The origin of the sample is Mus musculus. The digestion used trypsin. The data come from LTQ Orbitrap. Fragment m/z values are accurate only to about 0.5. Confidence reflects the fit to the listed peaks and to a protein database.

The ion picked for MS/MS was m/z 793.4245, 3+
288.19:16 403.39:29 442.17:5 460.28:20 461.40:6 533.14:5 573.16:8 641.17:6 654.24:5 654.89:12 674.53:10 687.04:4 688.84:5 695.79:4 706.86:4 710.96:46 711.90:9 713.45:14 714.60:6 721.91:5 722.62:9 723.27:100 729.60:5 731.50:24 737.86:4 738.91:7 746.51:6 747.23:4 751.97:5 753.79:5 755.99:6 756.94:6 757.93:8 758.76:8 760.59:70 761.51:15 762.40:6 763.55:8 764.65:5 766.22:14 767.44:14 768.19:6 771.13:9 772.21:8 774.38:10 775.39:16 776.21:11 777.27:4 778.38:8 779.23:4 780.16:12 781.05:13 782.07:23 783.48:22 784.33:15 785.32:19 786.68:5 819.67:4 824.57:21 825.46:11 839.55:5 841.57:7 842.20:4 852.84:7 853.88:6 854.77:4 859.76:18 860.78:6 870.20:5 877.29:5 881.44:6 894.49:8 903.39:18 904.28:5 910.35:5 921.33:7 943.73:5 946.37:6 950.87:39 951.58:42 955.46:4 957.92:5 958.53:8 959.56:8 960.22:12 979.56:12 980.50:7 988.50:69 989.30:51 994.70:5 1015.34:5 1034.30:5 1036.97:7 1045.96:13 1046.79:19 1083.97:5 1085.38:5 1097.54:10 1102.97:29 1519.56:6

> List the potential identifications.
FFPAM[Oxidation]EALREVLVQGTIGDLR (0.99)

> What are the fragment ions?
760.59 is b13 2+, 988.50 is b18 2+, 710.96 is b12 2+, 403.39 is y3, 1102.97 is b20 2+, 731.50 is y7, 824.57 is b14 2+, 460.28 is y4, 785.32 is y14 2+, 859.76 is y8, 903.39 is b16 2+, 288.19 is y2, 713.45 is y7-H2O, 1045.96 is b19 2+, 960.22 is b17 2+, 979.56 is b18-H2O 2+, 674.53 is y6, 894.49 is b16-H2O 2+, 841.57 is y8-H2O, 461.40 is y4 isotope, 714.60 is y7-H2O isotope, 860.78 is y8 isotope

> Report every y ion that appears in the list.
y2, y3, y4, y6, y7, y8 and y14.

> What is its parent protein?
Trans-1,2-dihydrobenzene-1,2-diol dehydrogenase (Dhdh, Q9DBB8), residues 128 to 148; it is shared, with other genes numbering 1.

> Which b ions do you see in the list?
b12, b13, b14, b16, b17, b18, b19 and b20.

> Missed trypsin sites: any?
1 found, after R9.